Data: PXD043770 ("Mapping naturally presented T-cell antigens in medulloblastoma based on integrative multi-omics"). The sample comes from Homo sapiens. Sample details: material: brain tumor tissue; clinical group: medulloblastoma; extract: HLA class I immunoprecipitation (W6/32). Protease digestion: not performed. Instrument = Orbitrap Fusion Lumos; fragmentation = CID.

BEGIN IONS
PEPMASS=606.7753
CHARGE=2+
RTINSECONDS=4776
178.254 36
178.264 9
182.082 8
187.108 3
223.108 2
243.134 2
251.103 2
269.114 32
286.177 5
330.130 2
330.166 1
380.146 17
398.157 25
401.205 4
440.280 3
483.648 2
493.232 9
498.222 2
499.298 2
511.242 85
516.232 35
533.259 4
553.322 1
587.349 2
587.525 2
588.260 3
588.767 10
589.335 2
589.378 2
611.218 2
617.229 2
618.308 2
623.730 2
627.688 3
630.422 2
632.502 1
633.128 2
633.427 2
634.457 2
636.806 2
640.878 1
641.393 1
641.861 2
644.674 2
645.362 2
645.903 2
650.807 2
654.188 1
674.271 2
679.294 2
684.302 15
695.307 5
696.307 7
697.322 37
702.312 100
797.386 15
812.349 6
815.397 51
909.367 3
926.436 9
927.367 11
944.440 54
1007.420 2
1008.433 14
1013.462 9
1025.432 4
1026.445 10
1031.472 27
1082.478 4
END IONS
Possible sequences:
1. SVVDDWIESY (99%)
Modified residues: none; Formula: C55H77N11O20; Calculated mass: 1211.5346 Da; Precursor error: +1.2 ppm; Share of listed intensity explained: 80%; Cleavages seen: 8 of 9; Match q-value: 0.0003; Neutral mass: 1211.536 Da; Stretches of unproven order: S1-V2
What each peak is:
702.31: b6
511.24: y4
944.44: b8
815.40: b7
697.32: y5
516.23: b5
269.11: y2
1031.47: b9
398.16: y3
380.15: y3-H2O
797.39: b7-H2O
684.30: b6-H2O
1008.43: y8-H2O
1026.45: y8
1013.46: b9-H2O
493.23: y4-H2O
926.44: b8-H2O
182.08: y1
812.35: y6
286.18: b3
401.21: b4
187.11: b2
909.37: y7-H2O
251.10: y2-H2O
330.13: internal VDD
498.22: b5-H2O
243.13: internal IE
330.17: internal IES